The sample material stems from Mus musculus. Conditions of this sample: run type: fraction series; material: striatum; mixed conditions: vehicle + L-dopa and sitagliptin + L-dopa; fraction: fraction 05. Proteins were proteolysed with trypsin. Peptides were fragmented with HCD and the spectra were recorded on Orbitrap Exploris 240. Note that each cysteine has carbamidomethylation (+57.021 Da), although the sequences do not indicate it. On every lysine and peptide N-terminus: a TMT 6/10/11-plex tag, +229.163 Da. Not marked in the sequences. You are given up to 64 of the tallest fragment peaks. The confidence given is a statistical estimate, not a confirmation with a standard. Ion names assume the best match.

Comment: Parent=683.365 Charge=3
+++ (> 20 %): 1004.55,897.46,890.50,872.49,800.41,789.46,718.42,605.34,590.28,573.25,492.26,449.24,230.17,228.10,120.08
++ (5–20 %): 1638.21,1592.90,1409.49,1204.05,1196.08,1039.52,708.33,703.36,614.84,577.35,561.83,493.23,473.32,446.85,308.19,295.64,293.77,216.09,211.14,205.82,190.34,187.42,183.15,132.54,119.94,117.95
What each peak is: y5 (493.23); y6 (590.28); y6^2+ (295.64); y7 (703.36); y8 (800.41); y9 (897.46); y9^2+ (449.24); b2 (492.26); b3 (605.34); b4 (718.42); b5 (789.46); b6 (890.50); b7 (1004.55); y6-NH3 (573.25); b6-H2O (872.49); a3 (577.35); int PL-CO (183.15); int PL (211.14); int TN (216.09); int PPL (308.19); F immonium (120.08); cleaved tag (230.17)
Possible identities:
1. FDLLATNFPPLPGSSSR, 99%
Mods: only the fixed ones
Molecular formula: C91[13C]4H147N22[15N]O27
Cleavages seen: 11 of 16
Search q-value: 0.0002
From protein: La-related protein 4 (Larp4, Q8BWW4)
Residues whose order the peaks leave open: F1-D2, G13-R17